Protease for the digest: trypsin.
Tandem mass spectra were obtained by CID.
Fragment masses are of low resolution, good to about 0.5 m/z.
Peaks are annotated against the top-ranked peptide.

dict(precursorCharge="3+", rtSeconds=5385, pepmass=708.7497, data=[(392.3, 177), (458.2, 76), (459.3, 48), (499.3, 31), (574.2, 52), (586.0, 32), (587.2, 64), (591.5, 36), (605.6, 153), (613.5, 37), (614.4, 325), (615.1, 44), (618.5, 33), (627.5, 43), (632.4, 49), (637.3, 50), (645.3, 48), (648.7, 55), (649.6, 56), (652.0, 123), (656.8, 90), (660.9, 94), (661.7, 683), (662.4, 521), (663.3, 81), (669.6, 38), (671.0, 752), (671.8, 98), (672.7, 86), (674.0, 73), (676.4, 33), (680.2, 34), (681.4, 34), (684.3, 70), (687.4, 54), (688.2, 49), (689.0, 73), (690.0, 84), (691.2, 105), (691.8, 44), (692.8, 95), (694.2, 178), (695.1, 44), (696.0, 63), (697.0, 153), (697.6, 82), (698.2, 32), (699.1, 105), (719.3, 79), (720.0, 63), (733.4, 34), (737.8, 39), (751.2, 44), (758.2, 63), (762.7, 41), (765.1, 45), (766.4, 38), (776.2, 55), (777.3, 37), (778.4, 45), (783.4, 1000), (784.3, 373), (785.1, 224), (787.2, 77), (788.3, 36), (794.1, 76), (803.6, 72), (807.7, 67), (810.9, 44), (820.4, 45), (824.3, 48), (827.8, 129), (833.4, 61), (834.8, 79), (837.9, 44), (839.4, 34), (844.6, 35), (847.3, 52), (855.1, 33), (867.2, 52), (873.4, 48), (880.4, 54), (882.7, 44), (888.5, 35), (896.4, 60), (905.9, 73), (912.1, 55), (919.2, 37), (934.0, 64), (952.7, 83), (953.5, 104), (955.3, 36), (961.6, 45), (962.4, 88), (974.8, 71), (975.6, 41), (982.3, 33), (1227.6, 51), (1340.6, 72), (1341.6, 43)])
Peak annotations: 392.3 is b(7)++; 614.4 is y(12)++; 618.5 is y(6); 662.4 is y(13)-H2O++; 671.0 is y(13)++; 697.6 is b(13)++; 783.4 is b(7); 784.3 is b(7) isotope; 953.5 is y(18)-H2O++; 962.4 is y(18)++
Putative IDs:
#1 SLRQ[Deamidated]ISPIPKSQGIVSSGLR	30%
#2 GIFEALRPLETLPVEGLIR selected as M+1	20%
#3 SLRQISPIPKSQGIVSSGLR selected as M+1	15%
#4 anything else	35%